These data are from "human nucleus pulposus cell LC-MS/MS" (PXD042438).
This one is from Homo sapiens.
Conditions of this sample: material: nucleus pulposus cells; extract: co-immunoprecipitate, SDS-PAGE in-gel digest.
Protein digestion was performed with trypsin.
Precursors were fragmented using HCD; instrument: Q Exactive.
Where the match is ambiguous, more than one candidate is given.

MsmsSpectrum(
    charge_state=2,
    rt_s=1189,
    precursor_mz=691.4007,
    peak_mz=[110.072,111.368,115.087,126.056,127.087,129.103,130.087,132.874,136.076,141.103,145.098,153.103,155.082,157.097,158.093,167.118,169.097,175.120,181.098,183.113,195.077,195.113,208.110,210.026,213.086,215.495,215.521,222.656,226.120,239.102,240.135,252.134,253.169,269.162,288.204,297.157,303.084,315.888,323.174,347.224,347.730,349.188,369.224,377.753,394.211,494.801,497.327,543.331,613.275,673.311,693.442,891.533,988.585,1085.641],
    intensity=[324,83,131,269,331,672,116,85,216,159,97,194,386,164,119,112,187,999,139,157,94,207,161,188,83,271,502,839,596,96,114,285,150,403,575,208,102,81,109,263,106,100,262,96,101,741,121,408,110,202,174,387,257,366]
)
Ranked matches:
- GPAAPPPTPVKPPR | 0.99
Modified residues: none; Chemical formula: C64H104N18O16; Calculated mass: 1380.7878 Da; Precursor error: -0.7 ppm; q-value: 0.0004; From protein: Caveolae-associated protein 3 (CAVIN3, Q969G5); Protein's organism: Homo sapiens; Order not shown by the fragments: G1-P2, P7-T8, P9-V10
Peak annotations: 127.087 is a2; 141.103 is PA-CO internal; 155.082 is b2; 158.093 is y1-NH3; 167.118 is PP-CO internal; 169.097 is PA internal; 175.120 is y1; 195.113 is PP internal; 208.110 is b3-H2O; 226.120 is b3; 240.135 is PAA internal; 269.162 is a4; 297.157 is b4; 369.224 is y3; 394.211 is b5; 494.801 is y9^2; 497.327 is y4; 543.331 is y10^2; 693.442 is y6; 891.533 is y8; 988.585 is y9; 1085.641 is y10